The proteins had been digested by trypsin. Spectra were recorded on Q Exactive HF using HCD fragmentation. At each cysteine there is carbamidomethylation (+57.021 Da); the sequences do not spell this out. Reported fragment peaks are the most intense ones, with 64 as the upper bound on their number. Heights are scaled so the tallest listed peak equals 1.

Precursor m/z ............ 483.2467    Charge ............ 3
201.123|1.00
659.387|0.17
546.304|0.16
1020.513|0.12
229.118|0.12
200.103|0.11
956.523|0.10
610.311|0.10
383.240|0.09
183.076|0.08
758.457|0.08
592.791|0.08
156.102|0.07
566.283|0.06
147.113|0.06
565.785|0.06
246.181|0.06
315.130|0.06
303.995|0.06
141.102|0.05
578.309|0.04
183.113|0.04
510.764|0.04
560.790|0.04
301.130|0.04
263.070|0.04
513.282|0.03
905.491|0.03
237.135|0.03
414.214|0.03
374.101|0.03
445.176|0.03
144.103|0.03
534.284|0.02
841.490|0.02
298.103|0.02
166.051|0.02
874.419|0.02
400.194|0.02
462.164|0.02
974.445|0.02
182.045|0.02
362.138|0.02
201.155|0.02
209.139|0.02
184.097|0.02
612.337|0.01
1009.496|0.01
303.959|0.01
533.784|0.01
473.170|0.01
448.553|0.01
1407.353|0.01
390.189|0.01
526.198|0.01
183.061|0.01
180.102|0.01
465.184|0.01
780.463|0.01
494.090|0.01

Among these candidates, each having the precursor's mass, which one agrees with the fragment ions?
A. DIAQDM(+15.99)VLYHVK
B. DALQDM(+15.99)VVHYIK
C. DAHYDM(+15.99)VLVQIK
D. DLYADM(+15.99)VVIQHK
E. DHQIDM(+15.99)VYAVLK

A, DIAQDM(+15.99)VLYHVK.

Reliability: 0.99
Peak annotations:
mz,ion
147.113,y1
200.103,internal AQ
201.123,a2
209.139,internal HV-CO
229.118,b2
237.135,internal HV
246.181,y2
263.070,internal DM(+15.99)
301.130,internal YH
315.130,internal AQD
362.138,internal DM(+15.99)V
383.240,y3
414.214,internal LYH
462.164,internal AQDM(+15.99)
510.764,y8^2
513.282,internal VLYH
546.304,y4
565.785,y9-H2O^2
566.283,y9-NH3^2
578.309,y10-CH4SO^2
610.311,y10^2
659.387,y5
758.457,y6
841.490,y7-CH4SO
905.491,y7
956.523,y8-CH4SO
1020.513,y8